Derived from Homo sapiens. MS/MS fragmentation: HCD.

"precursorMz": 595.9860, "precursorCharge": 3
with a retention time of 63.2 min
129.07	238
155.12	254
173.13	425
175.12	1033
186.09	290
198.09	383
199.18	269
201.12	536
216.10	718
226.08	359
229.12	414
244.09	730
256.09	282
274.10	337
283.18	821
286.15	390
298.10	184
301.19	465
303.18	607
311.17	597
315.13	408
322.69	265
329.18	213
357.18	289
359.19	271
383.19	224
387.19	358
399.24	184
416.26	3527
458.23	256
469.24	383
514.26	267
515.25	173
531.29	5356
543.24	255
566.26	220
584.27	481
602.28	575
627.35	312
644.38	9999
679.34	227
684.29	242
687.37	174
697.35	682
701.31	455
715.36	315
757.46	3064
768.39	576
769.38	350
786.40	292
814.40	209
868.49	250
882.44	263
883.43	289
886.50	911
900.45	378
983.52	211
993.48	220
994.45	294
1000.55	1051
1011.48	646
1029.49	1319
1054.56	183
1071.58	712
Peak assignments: b2 at 129.07, int(SI-CO) at 173.13, y1 at 175.12, int(AN) at 186.09, b3-H2O at 198.09, int(SI) at 201.12, b3 at 216.10, int(NE-H2O) at 226.08, int(DI) at 229.12, int(NE) at 244.09, int(GTD-H2O) at 256.09, int(GTD) at 274.10, y2-NH3 at 286.15, a4 at 301.19, y2 at 303.18, b4-H2O at 311.17, int(ANE) at 315.13, y5++ at 322.69, b4 at 329.18, int(NEI) at 357.18, int(SIGT) at 359.19, int(IGTD) at 387.19, y3-NH3 at 399.24, y3 at 416.26, b6-H2O at 469.24, y4-NH3 at 514.26, y4 at 531.29, b7-H2O at 584.27, b7 at 602.28, y5-NH3 at 627.35, y5 at 644.38, a8 at 687.37, b8-H2O at 697.35, b8 at 715.36, y6 at 757.46, b9-H2O at 768.39, b9 at 786.40, y7-H2O at 868.49, b10-H2O at 882.44, b10-NH3 at 883.43, y7 at 886.50, b10 at 900.45, y8-NH3 at 983.52, y8 at 1000.55, b11-H2O at 1011.48, b11 at 1029.49, y9-NH3 at 1054.56, y9 at 1071.58
Best candidate: AGSIGTDIANEILDLQR
Chance of being right: 99%
Elemental formula: C75H128N22O28; Calculated mass: 1784.9268 Da; Bonds covered: 13 of 16; Source protein: Basic helix-loop-helix ARNT-like protein 2 (BMAL2, Q8WYA1); Location: 513-529; Organism: Homo sapiens; Measured neutral mass: 1784.936 Da; Residues whose order the peaks leave open: A1-G2, G5-D7